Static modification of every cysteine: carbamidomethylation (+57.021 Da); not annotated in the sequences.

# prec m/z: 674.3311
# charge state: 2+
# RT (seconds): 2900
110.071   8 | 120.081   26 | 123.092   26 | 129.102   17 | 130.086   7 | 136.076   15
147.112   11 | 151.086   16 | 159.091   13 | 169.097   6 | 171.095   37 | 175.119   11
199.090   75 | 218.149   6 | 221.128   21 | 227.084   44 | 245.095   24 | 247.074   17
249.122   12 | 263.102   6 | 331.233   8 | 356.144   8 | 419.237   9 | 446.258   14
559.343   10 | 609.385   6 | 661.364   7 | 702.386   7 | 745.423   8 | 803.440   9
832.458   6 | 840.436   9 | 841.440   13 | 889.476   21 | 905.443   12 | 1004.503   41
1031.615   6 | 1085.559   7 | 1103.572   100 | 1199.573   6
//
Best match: [Acetyl]-AMVDGSWLDLAK
Assignment confidence: very high
Modified residues: acetylation on the N-terminus | Calculated mass: 1346.6540 Da | Precursor mass error: -4.7 ppm | Backbone bonds with an ion: 10 of 11 | Source protein: Tumor necrosis factor ligand superfamily member 11 (TNFSF11, O14788) | Observed mass: 1346.648 Da | Stretches of unproven order: A1-M2
Matched peaks:
- y10, 1103.57
- b2-H2O, 227.08
- y9, 1004.50
- b2, 245.10
- y8, 889.48
- y1-H2O, 129.10
- y4, 446.26
- imm W, 159.09
- y1, 147.11
- y5, 559.34
- y6, 745.42
- y3, 331.23
- y1-NH3, 130.09
- y10-H2O, 1085.56
- y2, 218.15
- y7, 832.46

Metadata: Source species: Homo sapiens. Proteolysis was carried out with trypsin. Precursor fragmentation: HCD.